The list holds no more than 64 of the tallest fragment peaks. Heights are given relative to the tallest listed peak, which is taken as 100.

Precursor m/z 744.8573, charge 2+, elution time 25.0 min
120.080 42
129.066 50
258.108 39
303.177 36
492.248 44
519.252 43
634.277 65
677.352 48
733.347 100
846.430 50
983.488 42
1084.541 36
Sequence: GAEFTHIVDSEQR
Probability: 99%
Molecular formula: C63H97N19O23 | Matched intensity: 92% | Bonds covered: 9 of 12 | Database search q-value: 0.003 | Order not fixed by the main ion series: G1-A2, S10-E11, Q12-R13
Matched peaks:
120.080 42 imm F
129.066 50 b_2
258.108 39 b_3
303.177 36 y_2
492.248 44 y_8++
519.252 43 y_4
634.277 65 y_5
677.352 48 none
733.347 100 y_6
846.430 50 y_7
983.488 42 y_8
1084.541 36 y_9

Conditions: Conditions of this sample: material: biological traces on historical clothing; extract: SDS-PAGE single band, trypsin digest. The digest was prepared with trypsin. Acquired on Orbitrap Astral.